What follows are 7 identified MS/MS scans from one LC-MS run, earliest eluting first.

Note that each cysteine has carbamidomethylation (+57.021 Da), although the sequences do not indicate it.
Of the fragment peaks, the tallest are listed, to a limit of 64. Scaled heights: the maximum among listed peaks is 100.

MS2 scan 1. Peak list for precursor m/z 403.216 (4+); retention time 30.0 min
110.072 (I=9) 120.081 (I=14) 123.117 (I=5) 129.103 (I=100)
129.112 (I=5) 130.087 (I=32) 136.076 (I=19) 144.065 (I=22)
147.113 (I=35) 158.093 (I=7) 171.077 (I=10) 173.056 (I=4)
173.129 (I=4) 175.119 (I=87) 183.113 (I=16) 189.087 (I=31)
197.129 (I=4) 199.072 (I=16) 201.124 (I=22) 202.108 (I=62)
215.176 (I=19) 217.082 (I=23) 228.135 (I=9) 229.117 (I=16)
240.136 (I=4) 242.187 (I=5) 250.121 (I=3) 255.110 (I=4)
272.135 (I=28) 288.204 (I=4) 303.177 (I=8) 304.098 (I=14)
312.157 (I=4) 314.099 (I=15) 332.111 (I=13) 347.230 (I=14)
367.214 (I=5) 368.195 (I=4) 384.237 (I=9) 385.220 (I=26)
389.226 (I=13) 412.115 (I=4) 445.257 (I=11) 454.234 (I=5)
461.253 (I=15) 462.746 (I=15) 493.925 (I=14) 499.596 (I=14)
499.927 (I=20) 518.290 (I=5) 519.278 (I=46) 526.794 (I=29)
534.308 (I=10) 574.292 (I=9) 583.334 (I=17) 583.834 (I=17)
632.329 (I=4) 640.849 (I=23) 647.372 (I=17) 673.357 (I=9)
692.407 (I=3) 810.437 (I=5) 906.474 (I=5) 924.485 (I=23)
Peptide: LDTDLKNYKGN[Deamidated]SIK
Match probability: 99%
Close rivals: n/a
Elemental formula: C70H116N18O25
Calculated mass: 1608.8359 Da
Peak identities: y1 147.113, y3 347.230, y5 519.278, y6 647.372, y7 810.437, y8 924.485, y8²⁺ 462.746, y9²⁺ 526.794, y10²⁺ 583.334, y10³⁺ 389.226, y11²⁺ 640.849, y12³⁺ 461.253, y13³⁺ 499.596, b2 229.117, y1-H2O 129.103, y1-NH3 130.087, y2-H2O 242.187, y8-H2O 906.474, y8-NH3²⁺ 454.234, y11-NH3²⁺ 632.329, b3-H2O 312.157, a2 201.124, int. DTD-H2O 314.099, int. DTD 332.111, int. KNYK 534.308, immonium Y 136.076, y13³⁺ isotope 499.927, y10²⁺ isotope 583.834

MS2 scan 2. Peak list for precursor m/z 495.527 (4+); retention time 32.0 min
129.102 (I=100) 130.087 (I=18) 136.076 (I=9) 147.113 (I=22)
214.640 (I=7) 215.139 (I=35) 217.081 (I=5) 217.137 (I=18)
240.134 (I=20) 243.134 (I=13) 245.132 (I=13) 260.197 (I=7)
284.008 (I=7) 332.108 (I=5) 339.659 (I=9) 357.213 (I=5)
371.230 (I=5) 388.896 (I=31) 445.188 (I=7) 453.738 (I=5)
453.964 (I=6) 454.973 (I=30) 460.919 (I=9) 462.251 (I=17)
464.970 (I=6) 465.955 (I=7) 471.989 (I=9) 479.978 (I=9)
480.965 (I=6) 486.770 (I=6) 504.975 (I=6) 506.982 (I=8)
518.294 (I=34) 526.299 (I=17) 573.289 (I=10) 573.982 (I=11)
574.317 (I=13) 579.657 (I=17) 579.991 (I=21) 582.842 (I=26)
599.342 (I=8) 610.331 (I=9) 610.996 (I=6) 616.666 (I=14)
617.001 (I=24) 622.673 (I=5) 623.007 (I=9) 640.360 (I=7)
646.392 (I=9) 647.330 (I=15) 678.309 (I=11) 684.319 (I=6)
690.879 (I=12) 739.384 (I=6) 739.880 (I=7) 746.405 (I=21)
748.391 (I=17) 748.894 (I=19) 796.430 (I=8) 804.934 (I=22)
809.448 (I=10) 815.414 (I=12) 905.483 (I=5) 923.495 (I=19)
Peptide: LEKLDTDLKNYKGNSIK
Match probability: 99%
Close rivals: n/a
Elemental formula: C87H147N23O29
Calculated mass: 1978.0735 Da
Peak identities: y1 147.113, y2 260.197, y5 518.294, y6 646.392, y7 809.448, y8 923.495, y8²⁺ 462.251, y9²⁺ 526.299, y10²⁺ 582.842, y10³⁺ 388.896, y11²⁺ 640.360, y12²⁺ 690.879, y12³⁺ 460.919, y13²⁺ 748.391, y14²⁺ 804.934, y15³⁺ 579.657, y16³⁺ 622.673, b2 243.134, b3 371.230, b5 599.342, b7 815.414, y1-H2O 129.102, y1-NH3 130.087, y8-H2O 905.483, y8-NH3²⁺ 453.738, y13-H2O²⁺ 739.384, y13-NH3²⁺ 739.880, a2 215.139, int. DT 217.081, int. DTD 332.108, int. KLD 357.213, immonium Y 136.076, y15³⁺ isotope 579.991, y16³⁺ isotope 623.007, y13²⁺ isotope 748.894

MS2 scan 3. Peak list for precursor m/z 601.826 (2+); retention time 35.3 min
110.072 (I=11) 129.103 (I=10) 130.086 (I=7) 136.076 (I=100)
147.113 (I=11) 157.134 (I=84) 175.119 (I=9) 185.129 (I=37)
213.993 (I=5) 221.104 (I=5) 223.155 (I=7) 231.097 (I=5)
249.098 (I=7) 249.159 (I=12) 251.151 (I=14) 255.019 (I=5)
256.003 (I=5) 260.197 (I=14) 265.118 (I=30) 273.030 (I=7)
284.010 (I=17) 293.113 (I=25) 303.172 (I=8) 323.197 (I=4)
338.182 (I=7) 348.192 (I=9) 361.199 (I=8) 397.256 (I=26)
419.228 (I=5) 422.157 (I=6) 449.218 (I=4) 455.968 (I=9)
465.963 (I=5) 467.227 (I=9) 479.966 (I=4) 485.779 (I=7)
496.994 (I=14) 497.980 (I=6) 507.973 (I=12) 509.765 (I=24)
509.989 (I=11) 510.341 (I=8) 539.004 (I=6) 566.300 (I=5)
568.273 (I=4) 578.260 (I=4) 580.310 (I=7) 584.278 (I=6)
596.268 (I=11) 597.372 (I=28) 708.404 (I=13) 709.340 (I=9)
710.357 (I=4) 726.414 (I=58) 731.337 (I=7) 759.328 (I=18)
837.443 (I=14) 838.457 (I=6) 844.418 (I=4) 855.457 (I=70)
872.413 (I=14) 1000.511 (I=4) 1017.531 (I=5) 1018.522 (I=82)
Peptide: ALYEQ[Deamidated]SLHIK
Match probability: 99%
Close rivals: n/a
Elemental formula: C55H87N13O17
Calculated mass: 1201.6343 Da
Peak identities: y1 147.113, y2 260.197, y3 397.256, y4 510.341, y5 597.372, y6 726.414, y7 855.457, y8 1018.522, y8²⁺ 509.765, y9²⁺ 566.300, b2 185.129, b3 348.192, y1-H2O 129.103, y1-NH3 130.086, y6-H2O 708.404, y7-H2O 837.443, y7-H2O²⁺ 419.228, y8-H2O 1000.511, a2 157.134, int. LH-CO 223.155, int. LH 251.151, int. YE-CO 265.118, int. YE 293.113, int. SLH 338.182, int. YEQ[Deamidated] 422.157, int. Q[Deamidated]SLH 467.227, immonium H 110.072, immonium Y 136.076

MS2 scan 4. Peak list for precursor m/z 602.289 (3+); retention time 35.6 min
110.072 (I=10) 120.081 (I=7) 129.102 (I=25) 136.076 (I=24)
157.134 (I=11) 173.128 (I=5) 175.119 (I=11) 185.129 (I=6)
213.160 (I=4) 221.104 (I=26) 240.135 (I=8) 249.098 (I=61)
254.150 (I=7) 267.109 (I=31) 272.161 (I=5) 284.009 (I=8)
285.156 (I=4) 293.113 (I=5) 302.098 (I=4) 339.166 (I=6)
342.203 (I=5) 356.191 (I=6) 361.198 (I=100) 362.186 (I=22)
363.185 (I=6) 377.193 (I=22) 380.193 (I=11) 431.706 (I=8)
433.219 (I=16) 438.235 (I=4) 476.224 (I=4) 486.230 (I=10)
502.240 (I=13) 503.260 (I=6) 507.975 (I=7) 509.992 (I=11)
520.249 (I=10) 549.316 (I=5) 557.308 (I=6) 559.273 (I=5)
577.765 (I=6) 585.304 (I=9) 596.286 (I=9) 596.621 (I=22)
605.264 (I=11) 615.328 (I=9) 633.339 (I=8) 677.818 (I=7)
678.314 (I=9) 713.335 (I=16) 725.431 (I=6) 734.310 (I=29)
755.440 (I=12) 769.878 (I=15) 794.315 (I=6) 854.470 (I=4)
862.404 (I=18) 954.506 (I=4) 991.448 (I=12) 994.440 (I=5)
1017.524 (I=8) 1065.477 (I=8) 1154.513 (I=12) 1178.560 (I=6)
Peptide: Q[Deamidated]HLASIYEKEEDWR
Match probability: 99%
Close rivals: n/a
Elemental formula: C80H117N21O27
Calculated mass: 1803.8428 Da
Peak identities: y1 175.119, y2 361.198, y3 476.224, y4 605.264, y5 734.310, y6 862.404, y6²⁺ 431.706, y7 991.448, y8 1154.513, y8²⁺ 577.765, y10²⁺ 677.818, y11²⁺ 713.335, y12²⁺ 769.878, y13³⁺ 559.273, b2 267.109, b3 380.193, b2-H2O 249.098, b3-H2O 362.186, b4-H2O 433.219, b5-H2O 520.249, b6-H2O 633.339, prec-H2O³⁺ 596.286, int. LA-CO 157.134, int. LA 185.129, int. LAS-H2O 254.150, int. LAS 272.161, int. YE 293.113, immonium H 110.072, immonium Y 136.076, y10²⁺ isotope 678.314

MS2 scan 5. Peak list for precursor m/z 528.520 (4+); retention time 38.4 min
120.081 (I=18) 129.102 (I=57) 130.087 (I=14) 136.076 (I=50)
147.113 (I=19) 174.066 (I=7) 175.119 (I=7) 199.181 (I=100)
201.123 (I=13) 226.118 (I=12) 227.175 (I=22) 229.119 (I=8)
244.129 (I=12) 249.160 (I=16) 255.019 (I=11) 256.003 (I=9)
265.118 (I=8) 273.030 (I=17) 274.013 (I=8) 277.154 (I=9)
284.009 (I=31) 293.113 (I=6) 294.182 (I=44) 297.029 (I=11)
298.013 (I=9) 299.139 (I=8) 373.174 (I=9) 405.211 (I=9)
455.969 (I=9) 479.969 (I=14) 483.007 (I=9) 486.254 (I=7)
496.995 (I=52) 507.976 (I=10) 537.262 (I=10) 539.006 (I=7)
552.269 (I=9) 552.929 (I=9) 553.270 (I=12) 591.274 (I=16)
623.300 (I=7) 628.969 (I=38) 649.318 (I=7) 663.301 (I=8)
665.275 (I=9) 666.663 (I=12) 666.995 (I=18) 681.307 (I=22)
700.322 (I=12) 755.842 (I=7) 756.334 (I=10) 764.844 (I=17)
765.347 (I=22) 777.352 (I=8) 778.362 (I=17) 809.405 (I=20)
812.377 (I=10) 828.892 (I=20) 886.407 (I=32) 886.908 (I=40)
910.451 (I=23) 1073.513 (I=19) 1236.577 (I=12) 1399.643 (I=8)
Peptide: IIIDKEYYYTKEEQ[Deamidated]FK
Match probability: 99%
Close rivals: n/a
Elemental formula: C100H147N19O31
Calculated mass: 2110.0510 Da
Peak identities: y1 147.113, y2 294.182, y4 552.269, y5 681.307, y6 809.405, y7 910.451, y8 1073.513, y8²⁺ 537.262, y9 1236.577, y10 1399.643, y10²⁺ 700.322, y11²⁺ 764.844, y12²⁺ 828.892, y12³⁺ 552.929, y13²⁺ 886.407, y13³⁺ 591.274, y14³⁺ 628.969, y15³⁺ 666.663, b2 227.175, y1-H2O 129.102, y1-NH3 130.087, y2-NH3 277.154, y3-H2O 405.211, y5-H2O 663.301, y11-H2O²⁺ 755.842, y11-NH3²⁺ 756.334, a2 199.181, int. ID-CO 201.123, int. ID 229.119, int. DK 244.129, int. YT 265.118, int. EY 293.113, int. DKE 373.174, int. IDKE 486.254, immonium F 120.081, immonium Y 136.076, y15³⁺ isotope 666.995, y11²⁺ isotope 765.347, y13²⁺ isotope 886.908

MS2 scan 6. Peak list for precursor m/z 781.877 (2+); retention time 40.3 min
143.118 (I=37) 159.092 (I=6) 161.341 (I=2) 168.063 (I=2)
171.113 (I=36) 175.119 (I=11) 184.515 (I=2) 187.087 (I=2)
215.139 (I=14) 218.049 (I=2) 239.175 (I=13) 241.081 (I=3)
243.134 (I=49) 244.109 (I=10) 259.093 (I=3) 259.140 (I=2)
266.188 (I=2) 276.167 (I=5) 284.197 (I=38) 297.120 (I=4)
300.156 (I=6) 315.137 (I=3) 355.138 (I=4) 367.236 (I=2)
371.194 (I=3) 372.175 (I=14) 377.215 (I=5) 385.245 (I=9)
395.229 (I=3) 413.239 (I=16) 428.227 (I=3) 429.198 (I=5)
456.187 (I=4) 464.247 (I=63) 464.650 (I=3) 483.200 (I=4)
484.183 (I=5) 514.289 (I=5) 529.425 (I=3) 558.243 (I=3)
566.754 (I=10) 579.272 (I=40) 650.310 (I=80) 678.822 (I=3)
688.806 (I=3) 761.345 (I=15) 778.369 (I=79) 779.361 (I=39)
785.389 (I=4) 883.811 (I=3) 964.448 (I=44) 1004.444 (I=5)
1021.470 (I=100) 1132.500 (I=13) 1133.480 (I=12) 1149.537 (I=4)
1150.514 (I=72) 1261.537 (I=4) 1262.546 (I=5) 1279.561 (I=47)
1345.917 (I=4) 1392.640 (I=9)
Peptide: GILEQ[Deamidated]GWQADSTTR
Match probability: 99%
Close rivals: n/a
Elemental formula: C66H103N19O25
Calculated mass: 1561.7373 Da
Peak identities: y1 175.119, y2 276.167, y3 377.215, y4 464.247, y5 579.272, y6 650.310, y7 778.369, y8 964.448, y9 1021.470, y10 1150.514, y11 1279.561, y12 1392.640, b2 171.113, b3 284.197, b4 413.239, b7 785.389, y2-NH3 259.140, y7-NH3 761.345, y9-NH3 1004.444, y10-H2O 1132.500, y10-NH3 1133.480, y10-H2O²⁺ 566.754, y11-H2O 1261.537, b3-H2O 266.188, b4-H2O 395.229, a2 143.118, a4 385.245, int. LE-CO 215.139, int. EQ[Deamidated]-H2O 241.081, int. LE 243.134, int. GW 244.109, int. EQ[Deamidated] 259.093, int. LEQ[Deamidated] 372.175, int. LEQ[Deamidated]G 429.198, immonium W 159.092, y11-H2O isotope 1262.546

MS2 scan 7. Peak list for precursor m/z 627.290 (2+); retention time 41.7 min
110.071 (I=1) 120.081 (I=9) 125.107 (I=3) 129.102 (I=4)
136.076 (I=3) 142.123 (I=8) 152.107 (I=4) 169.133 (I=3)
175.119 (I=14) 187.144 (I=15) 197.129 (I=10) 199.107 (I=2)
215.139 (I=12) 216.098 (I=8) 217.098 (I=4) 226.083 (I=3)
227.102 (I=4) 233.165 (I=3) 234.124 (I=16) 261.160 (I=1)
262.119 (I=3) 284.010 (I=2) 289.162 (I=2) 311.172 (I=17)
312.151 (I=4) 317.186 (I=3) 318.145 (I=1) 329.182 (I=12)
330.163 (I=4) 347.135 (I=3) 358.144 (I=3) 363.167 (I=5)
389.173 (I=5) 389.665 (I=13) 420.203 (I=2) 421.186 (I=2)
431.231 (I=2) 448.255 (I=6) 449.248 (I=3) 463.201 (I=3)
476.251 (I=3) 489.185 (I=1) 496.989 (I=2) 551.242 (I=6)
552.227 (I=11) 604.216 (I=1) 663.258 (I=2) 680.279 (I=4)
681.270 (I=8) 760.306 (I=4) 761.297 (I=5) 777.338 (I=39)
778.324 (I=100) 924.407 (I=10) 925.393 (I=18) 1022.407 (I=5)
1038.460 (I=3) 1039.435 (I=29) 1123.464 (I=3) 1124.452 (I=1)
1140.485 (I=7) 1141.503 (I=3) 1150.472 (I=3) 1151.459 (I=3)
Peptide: LTNFPEMMN[Deamidated]R
Match probability: 99%
Close rivals: n/a
Elemental formula: C53H84N14O17S2
Calculated mass: 1252.5580 Da
Peak identities: y1 175.119, y3 421.186, y4 552.227, y5 681.270, y6 778.324, y6²⁺ 389.665, y7 925.393, y7²⁺ 463.201, y8 1039.435, y9 1140.485, b2 215.139, b3 329.182, b4 476.251, y5-H2O 663.258, y6-H2O 760.306, y6-NH3 761.297, y8-NH3 1022.407, y9-NH3 1123.464, b2-H2O 197.129, b3-H2O 311.172, a2 187.144, a4 448.255, int. PE-CO 199.107, int. TN 216.098, int. PE 227.102, int. NF-CO 234.124, int. NF 262.119, int. PEM 358.144, int. TNF 363.167, int. PEMM 489.185, immonium F 120.081

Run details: Source organism: Homo sapiens. The peptides come from proteins digested with trypsin. The fragmentation method was HCD.